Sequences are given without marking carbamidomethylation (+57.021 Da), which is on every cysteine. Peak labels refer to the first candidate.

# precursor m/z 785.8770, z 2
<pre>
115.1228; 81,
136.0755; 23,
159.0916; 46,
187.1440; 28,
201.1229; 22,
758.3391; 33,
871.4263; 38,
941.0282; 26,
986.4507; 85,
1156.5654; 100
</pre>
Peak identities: y6 at 758.3391 | y7 at 871.4263 | y8 at 986.4507 | y10 at 1156.5654 | a2 at 201.1229 | immonium W at 159.0916
Plausible peptides:
1. VEWGIDLSTEHER (90%)
Calculated mass: 1569.7423 Da
Share of listed intensity explained: 67%
Backbone bonds with an ion: 4 of 12
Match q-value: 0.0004
Protein match: asparagine--tRNA ligase (CHLRE_03g193800v5, A0A2K3DYJ4)
Residues: 365-377
Precursor neutral mass: 1569.739 Da

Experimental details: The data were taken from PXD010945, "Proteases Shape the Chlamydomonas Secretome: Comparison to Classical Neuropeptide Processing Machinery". The sample was taken from Chlamydomonas reinhardtii. Conditions of this sample: material: soluble secretome of mating gametes; extract: SDS-PAGE gel slice, tryptic digest. Enzymatic digestion was performed using trypsin. Analysis was carried out on Orbitrap Fusion.